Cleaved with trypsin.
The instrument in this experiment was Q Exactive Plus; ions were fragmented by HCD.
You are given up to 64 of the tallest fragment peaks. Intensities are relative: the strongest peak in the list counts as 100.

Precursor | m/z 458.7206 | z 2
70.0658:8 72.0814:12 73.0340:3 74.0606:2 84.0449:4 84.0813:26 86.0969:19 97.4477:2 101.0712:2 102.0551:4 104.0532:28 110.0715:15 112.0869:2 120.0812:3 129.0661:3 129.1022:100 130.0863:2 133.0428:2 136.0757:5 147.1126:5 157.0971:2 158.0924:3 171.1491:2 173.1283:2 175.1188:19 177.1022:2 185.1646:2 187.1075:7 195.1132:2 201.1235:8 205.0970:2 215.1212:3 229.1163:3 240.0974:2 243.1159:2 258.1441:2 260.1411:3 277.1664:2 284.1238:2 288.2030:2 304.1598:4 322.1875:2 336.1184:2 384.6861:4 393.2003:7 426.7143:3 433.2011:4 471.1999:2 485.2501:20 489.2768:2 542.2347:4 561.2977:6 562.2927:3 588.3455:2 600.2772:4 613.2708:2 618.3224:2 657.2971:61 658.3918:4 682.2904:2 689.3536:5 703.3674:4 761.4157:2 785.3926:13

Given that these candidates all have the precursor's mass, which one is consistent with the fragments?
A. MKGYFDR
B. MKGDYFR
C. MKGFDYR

Option: B; peptide: MKGDYFR. Matched b and y ion counts: 6 for A, 8 for B and 6 for C.

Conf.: confident
Fragment annotation:
84.0813  Imm-K-NH3
104.0532  Imm-M
112.0869  Imm-R-NH3
120.0812  Imm-F
136.0757  Imm-Y
158.0924  y1-NH3
175.1188  y1
243.1159  b2-NH3
260.1411  b2
322.1875  y2
336.1184  internal-GDY
384.6861  y6-NH3 2+
393.2003  y6 2+
485.2501  y3
600.2772  y4
657.2971  y5
785.3926  y6